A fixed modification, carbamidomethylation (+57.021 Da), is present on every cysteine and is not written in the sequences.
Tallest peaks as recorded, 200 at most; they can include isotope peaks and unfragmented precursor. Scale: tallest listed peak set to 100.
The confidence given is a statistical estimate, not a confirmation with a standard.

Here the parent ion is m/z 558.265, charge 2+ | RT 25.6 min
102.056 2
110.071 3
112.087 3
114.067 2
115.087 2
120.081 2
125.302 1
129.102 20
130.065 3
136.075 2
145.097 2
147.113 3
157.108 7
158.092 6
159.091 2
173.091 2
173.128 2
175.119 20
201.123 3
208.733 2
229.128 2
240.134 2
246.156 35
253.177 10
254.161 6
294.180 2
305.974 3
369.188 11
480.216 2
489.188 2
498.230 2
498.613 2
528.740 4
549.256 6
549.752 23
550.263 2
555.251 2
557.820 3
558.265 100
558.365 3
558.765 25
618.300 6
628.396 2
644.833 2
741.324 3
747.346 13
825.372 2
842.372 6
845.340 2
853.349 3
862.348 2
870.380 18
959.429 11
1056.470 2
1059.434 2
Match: RPDEGWEAR (confident)
Mods: none; Calculated mass: 1114.5156 Da; Share of listed intensity explained: 76%; Measured neutral mass: 1114.515 Da
Identified fragments: y1+ (175.119), y2+ (246.156), y5+ (618.300), y6+ (747.346), y8+ (959.429), y8++ (480.216), b2+ (254.161), b3+ (369.188), b4+ (498.230), b5+ (555.251), b6+ (741.324), b7+ (870.380), y1-H2O+ (157.108), y1-NH3+ (158.092), y2-NH3+ (229.128), y7-NH3+ (845.340), b7-NH3+ (853.349), precursor-H2O++ (549.256), precursor-NH3++ (549.752), precursor++ (558.265), imm(E) (102.056), imm(R-NH3) (112.087), imm(W) (159.091), precursor++ iso1 (558.765)

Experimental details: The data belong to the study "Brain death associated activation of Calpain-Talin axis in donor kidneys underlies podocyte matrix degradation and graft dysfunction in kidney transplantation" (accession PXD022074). Species sampled: Homo sapiens. The sample: run type: fraction series; material: kidney cortex biopsy, pooled; fraction: gel slice 10. The sample was digested using trypsin. The experiment used Q Exactive HF as its mass spectrometer.